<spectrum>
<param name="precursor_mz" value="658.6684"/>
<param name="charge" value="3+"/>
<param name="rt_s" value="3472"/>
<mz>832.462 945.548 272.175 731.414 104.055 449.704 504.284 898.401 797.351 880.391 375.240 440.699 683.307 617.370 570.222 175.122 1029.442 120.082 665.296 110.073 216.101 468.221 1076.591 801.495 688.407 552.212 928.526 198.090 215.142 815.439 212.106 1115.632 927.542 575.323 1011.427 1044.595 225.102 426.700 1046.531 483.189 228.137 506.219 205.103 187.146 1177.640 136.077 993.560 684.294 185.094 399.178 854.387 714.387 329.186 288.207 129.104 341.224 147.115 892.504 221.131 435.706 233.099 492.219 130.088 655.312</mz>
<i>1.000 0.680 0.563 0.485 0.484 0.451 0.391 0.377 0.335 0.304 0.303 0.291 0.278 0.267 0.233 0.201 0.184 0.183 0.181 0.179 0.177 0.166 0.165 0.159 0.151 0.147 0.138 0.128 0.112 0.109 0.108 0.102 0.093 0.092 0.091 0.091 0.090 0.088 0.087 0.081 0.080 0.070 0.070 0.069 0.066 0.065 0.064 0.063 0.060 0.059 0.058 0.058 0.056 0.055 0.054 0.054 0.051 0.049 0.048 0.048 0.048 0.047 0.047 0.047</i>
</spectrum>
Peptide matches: {"HSEESINTMLTNLESLR": "near certain"}
Chemical formula: C81H136N24O31S
Monoisotopic mass: 1972.9524 Da
Precursor error: +15.7 ppm
Cleavages seen: 14 of 16
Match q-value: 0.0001
Protein's organism: Carnobacterium maltaromaticum
Neutral mass: 1972.983 Da
Identified fragments: 104.055 [imm. M], 110.073 [imm. H], 175.122 [y1], 187.146 [internal LT-CO], 198.090 [internal NT-H2O], 205.103 [internal TM-CO], 215.142 [internal LT], 216.101 [internal NT], 225.102 [b2], 228.137 [internal IN], 233.099 [internal TM], 288.207 [y2], 329.186 [internal INT], 375.240 [y3], 399.178 [b7++], 440.699 [b8-H2O++], 449.704 [b8++], 483.189 [b4], 504.284 [y4], 506.219 [b9-H2O++], 552.212 [b5-H2O], 570.222 [b5], 617.370 [y5], 655.312 [a6], 665.296 [b6-H2O], 683.307 [b6], 714.387 [y6-NH3], 731.414 [y6], 797.351 [b7], 815.439 [y7-NH3], 832.462 [y7], 880.391 [b8-H2O], 898.401 [b8], 927.542 [y8-H2O], 928.526 [y8-NH3], 945.548 [y8], 1011.427 [b9-H2O], 1029.442 [b9], 1076.591 [y9], 1177.640 [y10]

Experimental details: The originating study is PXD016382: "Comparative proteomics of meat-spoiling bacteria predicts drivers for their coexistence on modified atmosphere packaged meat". Sample conditions: material: bacterial cells; medium: meat simulation medium; time: exponential growth phase. The protein sample was treated with trypsin for digestion. Spectra were acquired by HCD fragmentation; the instrument was Q Exactive HF-X.